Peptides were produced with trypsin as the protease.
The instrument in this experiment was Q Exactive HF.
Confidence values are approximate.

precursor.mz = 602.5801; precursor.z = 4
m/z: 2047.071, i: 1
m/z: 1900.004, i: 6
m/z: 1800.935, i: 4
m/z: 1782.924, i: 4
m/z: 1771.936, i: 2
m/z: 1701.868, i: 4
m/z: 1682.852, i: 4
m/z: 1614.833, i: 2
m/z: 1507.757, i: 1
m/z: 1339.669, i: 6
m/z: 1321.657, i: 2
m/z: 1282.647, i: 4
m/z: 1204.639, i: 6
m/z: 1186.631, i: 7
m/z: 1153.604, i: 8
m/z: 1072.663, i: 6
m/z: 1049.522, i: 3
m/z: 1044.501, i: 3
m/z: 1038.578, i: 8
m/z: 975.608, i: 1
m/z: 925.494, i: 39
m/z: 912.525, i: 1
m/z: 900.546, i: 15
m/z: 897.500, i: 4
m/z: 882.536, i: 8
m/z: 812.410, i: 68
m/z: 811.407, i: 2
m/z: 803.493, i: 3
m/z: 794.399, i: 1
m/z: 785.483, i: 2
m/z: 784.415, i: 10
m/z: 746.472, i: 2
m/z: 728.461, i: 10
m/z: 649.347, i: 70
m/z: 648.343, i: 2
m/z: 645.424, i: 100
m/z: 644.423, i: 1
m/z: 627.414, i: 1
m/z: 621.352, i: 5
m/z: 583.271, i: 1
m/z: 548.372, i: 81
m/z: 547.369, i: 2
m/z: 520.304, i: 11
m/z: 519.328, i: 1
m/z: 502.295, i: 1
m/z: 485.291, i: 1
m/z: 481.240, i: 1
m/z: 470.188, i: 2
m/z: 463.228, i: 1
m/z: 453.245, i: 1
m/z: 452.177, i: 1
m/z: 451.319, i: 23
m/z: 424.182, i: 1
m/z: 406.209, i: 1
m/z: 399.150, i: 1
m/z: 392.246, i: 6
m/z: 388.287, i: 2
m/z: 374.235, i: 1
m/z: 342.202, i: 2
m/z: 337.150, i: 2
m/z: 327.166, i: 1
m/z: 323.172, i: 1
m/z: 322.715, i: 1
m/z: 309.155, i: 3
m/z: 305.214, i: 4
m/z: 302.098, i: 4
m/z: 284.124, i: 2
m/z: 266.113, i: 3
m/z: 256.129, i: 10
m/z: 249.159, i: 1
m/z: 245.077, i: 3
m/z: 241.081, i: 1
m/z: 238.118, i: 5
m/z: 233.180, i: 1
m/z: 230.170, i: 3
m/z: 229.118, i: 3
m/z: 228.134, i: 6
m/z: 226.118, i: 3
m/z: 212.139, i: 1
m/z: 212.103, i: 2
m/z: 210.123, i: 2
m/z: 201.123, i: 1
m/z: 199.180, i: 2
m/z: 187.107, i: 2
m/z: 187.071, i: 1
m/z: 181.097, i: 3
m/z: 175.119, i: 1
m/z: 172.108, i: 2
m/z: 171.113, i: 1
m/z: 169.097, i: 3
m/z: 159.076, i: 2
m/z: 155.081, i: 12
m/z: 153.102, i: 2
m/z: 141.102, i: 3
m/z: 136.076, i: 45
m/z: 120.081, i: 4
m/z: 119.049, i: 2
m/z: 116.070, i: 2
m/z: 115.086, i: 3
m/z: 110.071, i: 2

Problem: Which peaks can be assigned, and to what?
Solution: y1 at 451.319, y2 at 548.372, y3 at 645.424, y4 at 746.472, y5 at 803.493, y6 at 900.546, b1 at 392.246, b2 at 520.304, b3 at 649.347, b4 at 812.410, b5 at 925.494, b6 at 1038.578, b7 at 1153.604, b8 at 1282.647, b9 at 1339.669, b11 at 1507.757, y3-H2O at 627.414, y4-H2O at 728.461, y5-H2O at 785.483, y6-H2O at 882.536, b2-H2O at 502.295, b4-H2O at 794.399, b9-H2O at 1321.657, a3 at 621.352, a4 at 784.415, a5 at 897.500, PA-CO internal at 141.102, GP internal at 155.081, GT internal at 159.076, PA internal at 169.097, EG internal at 187.071, LD-CO internal at 201.123, GPA internal at 226.118, LD internal at 229.118, PGT-H2O internal at 238.118, DE internal at 245.077, PGT internal at 256.129, EGP-H2O internal at 266.113, EGP internal at 284.124, DEG internal at 302.098, GPAP internal at 323.172, APGT internal at 327.166, LLD internal at 342.202, DEGP internal at 399.150, imm(Y) at 136.076, whole tag at 305.214

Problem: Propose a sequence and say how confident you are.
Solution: [+304.2071]-SQEYLLDEGPAPGTPPK[+304.2071]
Estimated probability: 99%

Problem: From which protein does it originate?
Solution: Caskin-1 (Caskin1, Q8VHK2), residues 727 to 743.

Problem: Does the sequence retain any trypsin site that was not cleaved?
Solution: The peptide contains none.